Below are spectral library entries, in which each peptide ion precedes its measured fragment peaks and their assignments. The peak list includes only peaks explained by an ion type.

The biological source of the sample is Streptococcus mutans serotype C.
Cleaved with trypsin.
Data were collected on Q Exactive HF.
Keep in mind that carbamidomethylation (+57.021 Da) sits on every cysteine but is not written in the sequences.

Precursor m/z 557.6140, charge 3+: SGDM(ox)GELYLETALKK
117.066  40 a2
129.102  658 y1-18
130.086  135 y1-17
136.075  1000 imm(Y)
145.060  99 b2
147.112  167 y1
215.138  168 int EL-28
242.185  74 int LK
243.133  101 int EL
249.159  252 int LY-28
260.087  109 b3
275.208  170 y2
277.153  41 int LY
284.123  35 int ETA-18
300.154  36 int GEL
302.133  77 int ETA
334.106  66 int M(ox)GE
388.295  39 y3
415.220  68 int LETA
459.328  67 y4
529.191  67 b6-64
560.376  229 y5
575.174  98 b6-18
593.182  112 b6
642.267  67 b7-64
671.402  73 y6-18
688.257  96 b7-18
689.417  316 y6
706.271  123 b7
802.507  254 y7
851.316  39 b8-18
869.327  62 b8
965.557  100 y8
Chance of being right: 99%